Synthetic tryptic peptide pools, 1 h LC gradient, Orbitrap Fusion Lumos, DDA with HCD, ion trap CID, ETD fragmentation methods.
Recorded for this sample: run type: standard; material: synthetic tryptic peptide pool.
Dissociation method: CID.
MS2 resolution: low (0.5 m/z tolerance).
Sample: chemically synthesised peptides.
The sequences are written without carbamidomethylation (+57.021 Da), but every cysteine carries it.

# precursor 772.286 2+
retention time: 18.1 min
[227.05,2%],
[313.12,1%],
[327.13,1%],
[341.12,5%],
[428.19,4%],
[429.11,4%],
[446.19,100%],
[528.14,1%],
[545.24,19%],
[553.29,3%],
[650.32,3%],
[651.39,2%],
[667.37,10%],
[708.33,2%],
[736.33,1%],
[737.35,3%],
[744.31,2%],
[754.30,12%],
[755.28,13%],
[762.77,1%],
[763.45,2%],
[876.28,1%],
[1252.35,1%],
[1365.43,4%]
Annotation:
b(13)+: 1365.43
y(5)-H2O+: 650.32
prec-H2O++: 763.45
b(8)-NH3+: 744.31
b(9)+: 876.28
Possible peptides:
#1 EGSSSQNADSCEIC - 0.60
Measured neutral mass: 1542.557 Da